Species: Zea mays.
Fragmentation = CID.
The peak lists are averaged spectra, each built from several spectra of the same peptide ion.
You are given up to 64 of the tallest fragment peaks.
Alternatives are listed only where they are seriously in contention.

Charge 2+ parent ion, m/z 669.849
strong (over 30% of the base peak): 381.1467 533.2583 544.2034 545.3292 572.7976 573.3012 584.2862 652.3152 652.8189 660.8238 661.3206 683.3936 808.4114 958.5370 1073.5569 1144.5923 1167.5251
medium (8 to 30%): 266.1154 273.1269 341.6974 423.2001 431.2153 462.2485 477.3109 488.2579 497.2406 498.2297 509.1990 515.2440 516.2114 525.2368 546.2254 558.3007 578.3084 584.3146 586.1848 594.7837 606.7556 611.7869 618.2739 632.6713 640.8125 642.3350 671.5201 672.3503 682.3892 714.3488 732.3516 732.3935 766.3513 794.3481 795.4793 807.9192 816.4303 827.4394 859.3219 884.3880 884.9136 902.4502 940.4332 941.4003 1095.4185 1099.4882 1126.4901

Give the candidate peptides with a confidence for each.
GHADYLHSIAVR
Chance of being right: 99%

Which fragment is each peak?
b3 (266.12); y6^2 (341.70); b4 (381.15); a5 (516.21); b10^2 (533.26); b5 (544.20); y5 (545.33); y10^2 (572.80); precursor-H2O^2 (660.82); precursor-NH3^2 (661.32); y6 (682.39); a7 (766.35); b7 (794.35); y7 (795.48); y8 (958.54); y9 (1073.56); y10 (1144.59)

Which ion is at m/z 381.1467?
Assignment for m/z 381.1467: b4, i.e. the first 4 residues (GHAD), charge 1+.

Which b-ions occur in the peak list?
b3, b4, b5, b7 and b10.

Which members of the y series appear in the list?
y5, y6, y7, y8, y9 and y10.